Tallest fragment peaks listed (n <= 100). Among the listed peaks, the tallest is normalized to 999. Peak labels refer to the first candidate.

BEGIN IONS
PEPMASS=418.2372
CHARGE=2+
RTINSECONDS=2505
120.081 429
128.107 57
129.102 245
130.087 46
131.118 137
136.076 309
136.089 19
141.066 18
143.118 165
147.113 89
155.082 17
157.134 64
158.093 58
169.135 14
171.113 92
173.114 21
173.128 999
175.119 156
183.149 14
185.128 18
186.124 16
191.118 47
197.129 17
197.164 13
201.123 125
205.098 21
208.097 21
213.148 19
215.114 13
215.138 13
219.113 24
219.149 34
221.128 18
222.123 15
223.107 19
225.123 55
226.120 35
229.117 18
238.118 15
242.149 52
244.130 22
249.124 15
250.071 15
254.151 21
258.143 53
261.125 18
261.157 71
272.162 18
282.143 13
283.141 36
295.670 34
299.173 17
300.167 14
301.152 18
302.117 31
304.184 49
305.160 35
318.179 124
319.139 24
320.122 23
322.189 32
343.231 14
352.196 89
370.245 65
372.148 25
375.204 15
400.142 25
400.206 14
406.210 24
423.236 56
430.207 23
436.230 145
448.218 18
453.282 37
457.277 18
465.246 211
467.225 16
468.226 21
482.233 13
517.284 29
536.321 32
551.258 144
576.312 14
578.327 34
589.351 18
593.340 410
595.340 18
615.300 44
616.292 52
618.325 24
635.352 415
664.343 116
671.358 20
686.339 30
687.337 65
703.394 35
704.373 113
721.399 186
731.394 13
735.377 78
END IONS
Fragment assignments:
- y1, 147.113
- y2, 261.157
- y3, 318.179
- y4, 465.246
- y5, 578.327
- y6, 635.352
- b2, 201.123
- b3, 258.143
- y1-H2O, 129.102
- y1-NH3, 130.087
- y2-NH3, 244.130
- y3-H2O, 300.167
- y3-NH3, 301.152
- y4-NH3, 448.218
- y6-NH3, 618.325
- b7-H2O, 671.358
- a2, 173.128
- internal FGN, 319.139
- internal GIFG, 375.204
- imm(F), 120.081
Sequence: SIGIFGNK
Posterior probability: 99%
Other candidates: none
Modified residues: none
Formula: C38H62N10O11
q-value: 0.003
Protein: Large ribosomal subunit protein uL3c (rpl3, A0A6B7IIP1)
Order not shown by the fragments: S1-I2

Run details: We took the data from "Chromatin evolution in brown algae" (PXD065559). Conditions of this sample: organism: Undaria pinnatifida; medium: Provasoli enriched seawater; extract: acid-extracted histones, in-gel trypsin digest; method: Orbitrap Astral, data-dependent acquisition. The proteins were cleaved with trypsin. Frag. method: HCD.